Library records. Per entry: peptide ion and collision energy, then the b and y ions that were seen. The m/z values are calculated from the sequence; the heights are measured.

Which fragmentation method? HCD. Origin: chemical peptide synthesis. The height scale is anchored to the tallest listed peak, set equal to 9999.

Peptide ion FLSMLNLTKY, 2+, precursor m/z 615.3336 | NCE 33
1082.59 = 1100 (y(9))
969.51 = 9999 (y(8))
882.48 = 1400 (y(7))
819.44 = 200 (b(7))
751.43 = 1999 (y(6))
706.36 = 100 (b(6))
638.35 = 1800 (y(5))
524.31 = 1000 (y(4))
479.23 = 200 (b(4))
411.22 = 1999 (y(3))
348.19 = 1800 (b(3))
310.18 = 2500 (y(2))
261.16 = 3899 (b(2))
182.08 = 700 (y(1))

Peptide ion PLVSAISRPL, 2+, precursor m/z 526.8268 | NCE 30
955.59 = 1999 (y(9))
842.51 = 9999 (y(8))
824.50 = 700 (b(8))
743.44 = 9501 (y(7))
656.41 = 2400 (y(6))
585.37 = 1999 (y(5))
472.29 = 1800 (y(4))
468.28 = 600 (b(5))
412.75 = 500 (b(8)(2+))
397.24 = 800 (b(4))
385.26 = 300 (y(3))
310.21 = 2600 (b(3))
229.15 = 900 (y(2))
211.14 = 9301 (b(2))

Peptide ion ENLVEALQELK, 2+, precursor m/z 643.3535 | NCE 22
1139.59 = 300 (b(10))
1042.61 = 1600 (y(9))
1026.51 = 200 (b(9))
929.53 = 4399 (y(8))
897.47 = 200 (b(8))
830.46 = 9999 (y(7))
769.41 = 300 (b(7))
701.42 = 3798 (y(6))
656.33 = 300 (b(6))
630.38 = 1800 (y(5))
585.29 = 500 (b(5))
521.81 = 600 (y(9)(2+))
517.30 = 1700 (y(4))
465.27 = 400 (y(8)(2+))
456.25 = 1800 (b(4))
389.24 = 900 (y(3))
357.18 = 3401 (b(3))
260.20 = 500 (y(2))
244.09 = 2500 (b(2))
147.11 = 900 (y(1))

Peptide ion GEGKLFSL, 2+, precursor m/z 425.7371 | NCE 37
719.37 = 312 (b(7))
664.40 = 1406 (y(6))
632.34 = 781 (b(6))
607.38 = 469 (y(5))
485.27 = 1719 (b(5))
372.19 = 625 (b(4))
366.20 = 469 (y(3))
244.09 = 625 (b(3))
219.13 = 6874 (y(2))
187.07 = 5781 (b(2))
132.10 = 9999 (y(1))

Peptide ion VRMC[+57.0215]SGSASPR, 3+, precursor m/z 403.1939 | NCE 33
778.33 = 600 (b(7))
691.30 = 2300 (b(6))
661.33 = 2700 (y(7))
634.28 = 1000 (b(5))
574.29 = 5600 (y(6))
554.75 = 1600 (y(10)(2+))
547.25 = 2199 (b(4))
517.27 = 6401 (y(5))
430.24 = 9999 (y(4))
387.22 = 3100 (b(3))
359.20 = 8998 (y(3))
272.17 = 5800 (y(2))
256.18 = 4799 (b(2))
180.11 = 300 (y(3)(2+))
175.12 = 6098 (y(1))
136.59 = 400 (y(2)(2+))

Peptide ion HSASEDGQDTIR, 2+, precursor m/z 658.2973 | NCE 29
1178.53 = 8598 (y(11))
1091.50 = 9999 (y(10))
1020.46 = 4099 (y(9))
933.43 = 500 (y(8))
927.34 = 700 (b(9))
804.38 = 1800 (y(7))
689.36 = 3401 (y(6))
627.24 = 800 (b(6))
512.21 = 500 (b(5))
389.25 = 1800 (y(3))
296.14 = 600 (b(3))
225.10 = 9198 (b(2))
175.12 = 800 (y(1))

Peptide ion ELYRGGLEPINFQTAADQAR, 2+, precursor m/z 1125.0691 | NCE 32
1875.92 = 2876 (b(17))
1760.90 = 274 (b(16))
1689.86 = 411 (b(15))
1687.84 = 1096 (y(16))
1630.82 = 274 (y(15))
1517.77 = 274 (b(13))
1460.71 = 548 (y(13))
1389.72 = 274 (b(12))
1331.67 = 5341 (y(12))
1242.65 = 274 (b(11))
1128.60 = 548 (b(10))
1121.53 = 685 (y(10))
1060.55 = 1644 (y(19)(2+))
1007.49 = 548 (y(9))
1004.01 = 411 (y(18)(2+))
922.47 = 274 (y(17)(2+))
918.47 = 4384 (b(8))
860.42 = 274 (y(8))
789.43 = 411 (b(7))
732.36 = 548 (y(7))
631.32 = 548 (y(6))
619.32 = 274 (b(5))
562.30 = 1369 (b(4))
560.28 = 411 (y(5))
489.24 = 822 (y(4))
374.21 = 9999 (y(3))
246.16 = 548 (y(2))
243.13 = 411 (b(2))
175.12 = 2054 (y(1))

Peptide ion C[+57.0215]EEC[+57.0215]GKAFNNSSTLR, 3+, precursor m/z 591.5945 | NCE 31
1194.62 = 300 (y(11))
1096.42 = 300 (b(9))
1009.51 = 4499 (y(9))
982.38 = 400 (b(8))
938.47 = 3899 (y(8))
835.31 = 1100 (b(7))
806.87 = 2900 (y(14)(2+))
791.40 = 4599 (y(7))
764.27 = 300 (b(6))
742.35 = 9999 (y(13)(2+))
677.83 = 8598 (y(12)(2+))
677.36 = 4299 (y(6))
597.81 = 3899 (y(11)(2+))
569.30 = 1400 (y(10)(2+))
563.31 = 5200 (y(5))
491.69 = 300 (b(8)(2+))
476.28 = 4699 (y(4))
419.12 = 2400 (b(3))
418.16 = 300 (b(7)(2+))
389.25 = 1300 (y(3))
290.08 = 6201 (b(2))
288.20 = 400 (y(2))
175.12 = 1100 (y(1))

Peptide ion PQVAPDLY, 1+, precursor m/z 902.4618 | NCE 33
721.39 = 300 (b(7))
608.30 = 700 (b(6))
578.28 = 1500 (y(5))
507.24 = 3899 (y(4))
493.28 = 300 (b(5))
410.19 = 200 (y(3))
396.22 = 5497 (b(4))
325.19 = 8500 (b(3))
295.17 = 1000 (y(2))
226.12 = 9999 (b(2))
182.08 = 400 (y(1))